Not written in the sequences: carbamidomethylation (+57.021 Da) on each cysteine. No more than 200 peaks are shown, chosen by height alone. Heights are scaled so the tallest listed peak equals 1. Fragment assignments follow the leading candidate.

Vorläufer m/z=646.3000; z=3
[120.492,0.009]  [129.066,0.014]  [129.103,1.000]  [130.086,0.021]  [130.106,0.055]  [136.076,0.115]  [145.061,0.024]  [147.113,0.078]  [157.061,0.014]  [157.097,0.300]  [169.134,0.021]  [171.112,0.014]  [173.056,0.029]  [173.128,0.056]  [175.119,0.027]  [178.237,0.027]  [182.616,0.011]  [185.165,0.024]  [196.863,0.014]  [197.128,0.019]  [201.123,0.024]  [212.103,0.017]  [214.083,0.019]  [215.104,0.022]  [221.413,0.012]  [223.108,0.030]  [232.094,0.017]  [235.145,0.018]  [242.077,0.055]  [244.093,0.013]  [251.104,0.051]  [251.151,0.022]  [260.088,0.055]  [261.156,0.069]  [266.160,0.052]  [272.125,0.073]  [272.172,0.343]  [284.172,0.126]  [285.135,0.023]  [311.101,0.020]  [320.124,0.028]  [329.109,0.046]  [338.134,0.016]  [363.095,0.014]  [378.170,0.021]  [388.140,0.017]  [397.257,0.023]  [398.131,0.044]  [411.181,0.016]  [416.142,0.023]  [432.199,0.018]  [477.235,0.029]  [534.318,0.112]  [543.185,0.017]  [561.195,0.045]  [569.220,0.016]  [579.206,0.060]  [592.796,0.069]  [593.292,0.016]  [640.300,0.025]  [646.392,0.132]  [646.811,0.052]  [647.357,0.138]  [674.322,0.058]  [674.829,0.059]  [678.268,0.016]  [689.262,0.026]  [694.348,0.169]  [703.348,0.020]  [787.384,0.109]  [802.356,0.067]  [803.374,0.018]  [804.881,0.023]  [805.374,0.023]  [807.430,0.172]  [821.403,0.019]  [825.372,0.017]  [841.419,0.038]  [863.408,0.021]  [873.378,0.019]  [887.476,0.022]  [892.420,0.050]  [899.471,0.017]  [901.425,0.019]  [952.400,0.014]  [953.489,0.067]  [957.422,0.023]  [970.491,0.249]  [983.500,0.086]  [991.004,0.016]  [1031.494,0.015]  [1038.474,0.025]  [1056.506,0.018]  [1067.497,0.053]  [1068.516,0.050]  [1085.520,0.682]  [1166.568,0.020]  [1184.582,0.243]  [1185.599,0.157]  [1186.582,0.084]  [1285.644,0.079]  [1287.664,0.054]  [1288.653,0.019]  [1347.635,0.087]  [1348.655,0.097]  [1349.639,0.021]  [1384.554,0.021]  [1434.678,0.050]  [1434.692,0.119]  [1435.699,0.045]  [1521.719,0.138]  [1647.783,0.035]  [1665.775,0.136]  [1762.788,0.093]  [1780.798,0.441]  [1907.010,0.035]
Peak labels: 147.113 y1 | 284.172 y2 | 397.257 y3 | 534.318 y4 | 694.348 y5 | 807.430 y6 | 970.491 y7 | 1085.520 y8 | 1184.582 y9 | 592.796 y9^2 | 1347.635 y10 | 674.322 y10^2 | 1434.678 y11 | 1521.719 y12 | 804.881 y13^2 | 1665.775 y14 | 1780.798 y15 | 157.097 b2 | 272.125 b3 | 130.086 y1-17 | 266.160 y2-18 | 477.235 y7-17^2 | 1067.497 y8-18 | 1166.568 y9-18 | 1647.783 y14-18 | 1762.788 y15-18 | 129.103 a2 | 640.300 precursor-18^3 | 145.061 internal GS | 173.056 internal DG | 214.083 internal GSS-18 | 215.104 internal VD | 223.108 internal SY-28 | 232.094 internal GSS | 242.077 internal DGS-18 | 251.104 internal SY | 251.151 internal HI | 260.088 internal DGS | 320.124 internal SSY-18 | 338.134 internal SSY | 411.181 internal LCH | 136.076 immonium Y | 130.106 a2 iso1 | 674.829 y10^2 iso1
Rank 1: GVDGSSSYVDYLCHIHK
How sure: very high
Modified residues: only the fixed ones
Error: -0.2 ppm
Matched intensity: 63%
Backbone bonds with an ion: 15 of 16
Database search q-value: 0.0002
Neutral mass: 1935.878 Da

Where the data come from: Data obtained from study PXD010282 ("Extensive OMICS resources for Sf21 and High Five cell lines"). The study covers Spodoptera frugiperda and Trichoplusia ni. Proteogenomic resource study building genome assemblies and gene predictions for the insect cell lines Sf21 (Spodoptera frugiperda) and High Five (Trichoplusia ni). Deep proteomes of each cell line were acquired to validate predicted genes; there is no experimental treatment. The digest was prepared with trypsin. Fragments with a clear isotope pattern were recalculated as singly charged ions.